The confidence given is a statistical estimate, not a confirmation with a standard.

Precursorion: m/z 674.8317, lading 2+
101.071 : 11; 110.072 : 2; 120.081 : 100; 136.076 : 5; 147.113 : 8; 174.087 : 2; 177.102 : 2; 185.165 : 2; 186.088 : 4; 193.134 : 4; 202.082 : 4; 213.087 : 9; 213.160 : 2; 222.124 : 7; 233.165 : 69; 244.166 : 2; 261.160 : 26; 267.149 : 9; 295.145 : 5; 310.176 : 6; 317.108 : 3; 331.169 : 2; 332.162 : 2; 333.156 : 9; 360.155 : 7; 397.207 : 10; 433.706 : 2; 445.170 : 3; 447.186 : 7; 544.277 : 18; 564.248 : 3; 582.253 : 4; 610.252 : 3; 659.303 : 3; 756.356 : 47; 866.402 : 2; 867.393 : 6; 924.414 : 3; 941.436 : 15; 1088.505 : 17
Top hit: LFFGQPDFSYK - 0.99
Modifications: none; Chemical formula: C67H89N13O17; Calculated mass: 1347.6499 Da; Explained intensity: 90%
Annotation:
101.071 : 11 = Imm-Q; 110.072 : 2 = none; 120.081 : 100 = Imm-F; 136.076 : 5 = Imm-Y; 147.113 : 8 = y1; 174.087 : 2 = none; 177.102 : 2 = none; 185.165 : 2 = none; 186.088 : 4 = int. GQ; 193.134 : 4 = none; 202.082 : 4 = none; 213.087 : 9 = int. PD; 213.160 : 2 = none; 222.124 : 7 = none; 233.165 : 69 = a2; 244.166 : 2 = none; 261.160 : 26 = b2; 267.149 : 9 = int. FF-CO; 295.145 : 5 = int. FF; 310.176 : 6 = y2; 317.108 : 3 = none; 331.169 : 2 = none; 332.162 : 2 = none; 333.156 : 9 = int. FGQ; 360.155 : 7 = int. PDF; 397.207 : 10 = y3; 433.706 : 2 = y7-H2O++; 445.170 : 3 = none; 447.186 : 7 = int. PDFS; 544.277 : 18 = y4; 564.248 : 3 = none; 582.253 : 4 = none; 610.252 : 3 = int. PDFSY; 659.303 : 3 = y5; 756.356 : 47 = y6; 866.402 : 2 = y7-H2O; 867.393 : 6 = y7-NH3; 924.414 : 3 = y8-NH3; 941.436 : 15 = y8; 1088.505 : 17 = y9

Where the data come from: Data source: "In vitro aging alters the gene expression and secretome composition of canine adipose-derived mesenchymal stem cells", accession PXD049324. Organism: Canis lupus familiaris. The study asks how in vitro aging (serial passaging) of canine adipose-derived mesenchymal stem cells changes their gene expression and secretome. Conditioned serum-free medium was collected from cells of six donors at passages 3 and 6 and analysed by LC-MS/MS proteomics. Conditions of this sample: strain: adipose-derived mesenchymal stem cells; material: secretome (conditioned culture medium); health: healthy donor; medium: serum-free DMEM low glucose, 48 h; extract: TCA/deoxycholate protein precipitation, trypsin digest. Peptides were produced with trypsin as the protease. Tandem mass spectra were obtained on Q Exactive Plus.